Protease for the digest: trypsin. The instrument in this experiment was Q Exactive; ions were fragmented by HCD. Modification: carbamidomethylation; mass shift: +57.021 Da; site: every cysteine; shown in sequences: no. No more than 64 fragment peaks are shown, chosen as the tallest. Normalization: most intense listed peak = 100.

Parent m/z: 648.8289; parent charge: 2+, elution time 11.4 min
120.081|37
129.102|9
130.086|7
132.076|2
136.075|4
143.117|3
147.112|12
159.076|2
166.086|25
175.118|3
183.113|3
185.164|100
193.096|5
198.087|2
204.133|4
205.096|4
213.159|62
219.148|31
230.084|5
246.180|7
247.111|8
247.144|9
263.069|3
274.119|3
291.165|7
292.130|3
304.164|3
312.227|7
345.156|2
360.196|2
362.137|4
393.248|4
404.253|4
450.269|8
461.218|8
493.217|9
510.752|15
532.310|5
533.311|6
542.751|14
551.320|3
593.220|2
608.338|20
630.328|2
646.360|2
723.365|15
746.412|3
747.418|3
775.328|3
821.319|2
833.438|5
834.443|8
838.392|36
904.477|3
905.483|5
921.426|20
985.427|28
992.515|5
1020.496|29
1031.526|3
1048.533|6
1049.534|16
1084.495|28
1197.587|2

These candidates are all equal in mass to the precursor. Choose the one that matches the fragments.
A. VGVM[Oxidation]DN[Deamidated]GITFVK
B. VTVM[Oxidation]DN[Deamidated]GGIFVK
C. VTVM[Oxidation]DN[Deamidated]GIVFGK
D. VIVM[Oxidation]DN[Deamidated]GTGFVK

Choose D, VIVM[Oxidation]DN[Deamidated]GTGFVK. Matched b and y ions per candidate: 4 for A, 4 for B, 4 for C and 15 for D.

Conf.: very strong, 99%
Explained peaks:
120.081 imm(F)
129.102 y1-H2O+
130.086 y1-NH3+
147.112 y1+
159.076 int(GT)
185.164 a2+
205.096 int(GF)
213.159 b2+
219.148 int(FV-CO)
246.180 y2+
247.111 int(VM[Oxidation])
247.144 int(FV)
263.069 int(M[Oxidation]D)
304.164 int(GFV)
312.227 b3+
360.196 int(IVM[Oxidation])
362.137 int(VM[Oxidation]D)
393.248 y3+
450.269 y4+
461.218 y9-CH4SO++
493.217 y9++
510.752 y10-CH4SO++
533.311 y5-H2O+
542.751 y10++
551.320 y5+
608.338 y6+
723.365 y7+
838.392 y8+
921.426 y9-CH4SO+
985.427 y9+
1020.496 y10-CH4SO+
1084.495 y10+
1197.587 y11+